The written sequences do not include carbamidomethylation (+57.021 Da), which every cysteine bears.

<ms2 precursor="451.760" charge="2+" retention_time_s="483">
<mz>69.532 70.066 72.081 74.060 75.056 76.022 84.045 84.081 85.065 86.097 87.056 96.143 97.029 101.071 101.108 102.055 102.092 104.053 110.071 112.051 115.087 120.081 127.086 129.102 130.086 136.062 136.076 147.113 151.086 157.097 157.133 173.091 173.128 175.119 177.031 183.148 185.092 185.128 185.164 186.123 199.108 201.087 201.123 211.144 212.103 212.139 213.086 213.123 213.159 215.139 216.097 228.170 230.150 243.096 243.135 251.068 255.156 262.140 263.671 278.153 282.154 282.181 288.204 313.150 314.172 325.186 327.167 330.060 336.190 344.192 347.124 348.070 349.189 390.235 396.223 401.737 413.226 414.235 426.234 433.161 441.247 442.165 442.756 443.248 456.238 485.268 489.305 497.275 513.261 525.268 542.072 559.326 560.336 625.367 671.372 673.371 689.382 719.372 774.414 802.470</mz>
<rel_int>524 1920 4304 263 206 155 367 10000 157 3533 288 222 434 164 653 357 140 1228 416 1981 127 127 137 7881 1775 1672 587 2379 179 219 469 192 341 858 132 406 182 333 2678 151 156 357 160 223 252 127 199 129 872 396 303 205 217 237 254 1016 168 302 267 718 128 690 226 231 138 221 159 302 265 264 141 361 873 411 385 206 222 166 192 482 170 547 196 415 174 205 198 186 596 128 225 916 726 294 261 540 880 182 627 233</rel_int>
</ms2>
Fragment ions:
immonium P 70.066
immonium T 74.060
immonium K-NH3 84.081
immonium L/I 86.097
immonium N 87.056
a1 101.108
immonium M 104.053
y1-H2O 129.102
y1-NH3 130.086
y1 147.113
b2-H2O 212.139
b2-NH3 213.123
b2 230.150
y2 278.153
internal PIA 282.181
internal TNP 313.150
internal NPI 325.186
b3-NH3 327.167
b3 344.192
y3 349.189
internal NPIA 396.223
internal TNPI 426.234
b4 441.247
prec-H2O 2+ 442.756
prec-NH3 2+ 443.248
y5 559.326
b6 625.367
y6 673.371
y7 774.414
What it could be:
#1 KTNPIAMK (confident)
Theoretical neutral mass: 901.5055 Da; Backbone bonds with an ion: 7 of 7; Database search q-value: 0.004; Precursor neutral mass: 901.505 Da; Order not fixed by the main ion series: none

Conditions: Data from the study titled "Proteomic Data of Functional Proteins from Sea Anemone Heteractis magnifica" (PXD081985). Tissue lysed in urea buffer with protease inhibitors, 10 kDa ultrafiltration, TCEP reduction, iodoacetamide alkylation, acetone precipitation, trypsin digestion, C18 desalting; Easy-nanoLC 1200 with Q Exactive Plus, positive mode, HCD data-dependent acquisition. Digested with trypsin. Tandem mass spectra were obtained by HCD.